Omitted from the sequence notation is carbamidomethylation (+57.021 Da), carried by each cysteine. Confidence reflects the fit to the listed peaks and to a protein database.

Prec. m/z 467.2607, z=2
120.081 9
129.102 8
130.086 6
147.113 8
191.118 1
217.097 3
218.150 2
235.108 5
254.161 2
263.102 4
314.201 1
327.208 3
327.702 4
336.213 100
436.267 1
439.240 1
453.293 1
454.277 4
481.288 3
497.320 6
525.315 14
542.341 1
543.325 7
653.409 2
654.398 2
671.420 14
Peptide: FDPRVTAK
Assignment confidence: probable, 90%
Error: -1.2 ppm
Matched intensity: 88%
Bond coverage: 3 of 7
Fragment matches:
120.081 9 imm F
129.102 8 y1-H2O
130.086 6 y1-NH3
147.113 8 y1
191.118 1 unknown
217.097 3 unknown
218.150 2 y2
235.108 5 a2
254.161 2 int(PR)
263.102 4 b2
314.201 1 unknown
327.208 3 y6-H2O^2+
327.702 4 y6-NH3^2+
336.213 100 y6^2+
436.267 1 unknown
439.240 1 unknown
453.293 1 unknown
454.277 4 int(PRVT)
481.288 3 unknown
497.320 6 unknown
525.315 14 int(PRVTA)
542.341 1 unknown
543.325 7 unknown
653.409 2 y6-H2O
654.398 2 y6-NH3
671.420 14 y6

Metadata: Sample details: run type: standard. Note that fragmentation was by HCD. The sample consists of synthetic peptides.